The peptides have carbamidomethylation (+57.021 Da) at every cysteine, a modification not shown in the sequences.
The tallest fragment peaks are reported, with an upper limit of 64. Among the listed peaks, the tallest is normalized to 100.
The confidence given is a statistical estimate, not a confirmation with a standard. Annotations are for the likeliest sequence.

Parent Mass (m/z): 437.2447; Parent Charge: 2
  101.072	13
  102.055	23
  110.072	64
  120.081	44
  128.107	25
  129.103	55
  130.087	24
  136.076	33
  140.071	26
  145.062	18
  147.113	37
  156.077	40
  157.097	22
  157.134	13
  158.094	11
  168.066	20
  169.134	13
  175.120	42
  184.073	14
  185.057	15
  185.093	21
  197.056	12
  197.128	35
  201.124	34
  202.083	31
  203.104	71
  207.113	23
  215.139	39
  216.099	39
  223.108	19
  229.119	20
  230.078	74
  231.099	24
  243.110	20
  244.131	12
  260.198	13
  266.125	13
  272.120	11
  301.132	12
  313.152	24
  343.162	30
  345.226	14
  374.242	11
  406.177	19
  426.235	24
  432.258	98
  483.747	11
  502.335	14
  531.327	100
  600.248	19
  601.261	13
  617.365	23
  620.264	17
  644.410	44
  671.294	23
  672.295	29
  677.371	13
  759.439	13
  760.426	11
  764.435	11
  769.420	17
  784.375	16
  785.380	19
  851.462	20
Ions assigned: 175.120 -> y1, 345.226 -> y3, 432.258 -> y4, 531.327 -> y5, 644.410 -> y6, 759.439 -> y7, 230.078 -> b2, 343.162 -> b3, 158.094 -> y1-NH3, 202.083 -> a2, 244.131 -> int VSG
Peptide matches: {"NDLVSGLR": "99%"}
Mods: none
Theoretical neutral mass: 872.4716 Da
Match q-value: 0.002
Protein: UDP-galactose 4-epimerase (692916, Q2F5U7)
Order taken from the database: G6-L7

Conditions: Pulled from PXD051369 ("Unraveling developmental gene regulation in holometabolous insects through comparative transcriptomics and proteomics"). Source species: Bombyx mori. Developmental time course of the silkworm Bombyx mori covering egg, larval, pupal and adult stages, profiled by paired proteomics and 3' RNA-seq from the same whole-animal samples. Five pooled replicates per timepoint were measured by label-free single-shot proteomics to characterise stage-specific protein dynamics and compare them with transcripts and with Drosophila melanogaster. Recorded for this sample: material: whole animal; time: pupa, day 3 post-pupation; stage: pupa. Peptides were produced with trypsin as the protease. Fragmentation: HCD; instrument: Orbitrap Exploris 480.